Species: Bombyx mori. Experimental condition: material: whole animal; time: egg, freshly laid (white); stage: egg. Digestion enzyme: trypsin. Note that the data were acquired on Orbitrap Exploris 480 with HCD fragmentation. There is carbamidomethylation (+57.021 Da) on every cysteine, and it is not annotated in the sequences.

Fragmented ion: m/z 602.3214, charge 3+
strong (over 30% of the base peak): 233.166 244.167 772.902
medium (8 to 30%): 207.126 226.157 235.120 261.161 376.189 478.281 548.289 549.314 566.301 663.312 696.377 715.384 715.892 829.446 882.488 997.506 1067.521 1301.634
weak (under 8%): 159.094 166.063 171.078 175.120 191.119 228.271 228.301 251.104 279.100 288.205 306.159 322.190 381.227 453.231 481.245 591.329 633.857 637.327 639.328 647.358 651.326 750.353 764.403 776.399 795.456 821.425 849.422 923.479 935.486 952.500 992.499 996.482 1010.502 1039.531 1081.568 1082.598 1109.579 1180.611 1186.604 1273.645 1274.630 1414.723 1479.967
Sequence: FLDYLRDSVFAPHPK 99%
Modified residues: none
Calculated mass: 1803.9308 Da
Intensity explained: 68%
Bonds covered: 12 of 14
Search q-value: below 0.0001
Peaks accounted for: {"244.17": "y2", "381.23": "y3", "191.12": "y3 2+", "478.28": "y4", "549.31": "y5", "795.46": "y7", "882.49": "y8", "997.51": "y9", "633.86": "y11 2+", "715.38": "y12 2+", "772.90": "y13 2+", "829.45": "y14 2+", "261.16": "b2", "376.19": "b3", "923.48": "b7", "1010.50": "b8", "1109.58": "b9", "226.16": "y2-H2O", "453.23": "b7-H2O 2+", "992.50": "b8-H2O", "233.17": "a2", "1081.57": "a9", "207.13": "int. PH-CO", "235.12": "int. PH", "251.10": "int. DY-CO", "279.10": "int. DY", "306.16": "int. APH", "548.29": "int. DYLR", "715.89": "y12 2+ M+1"}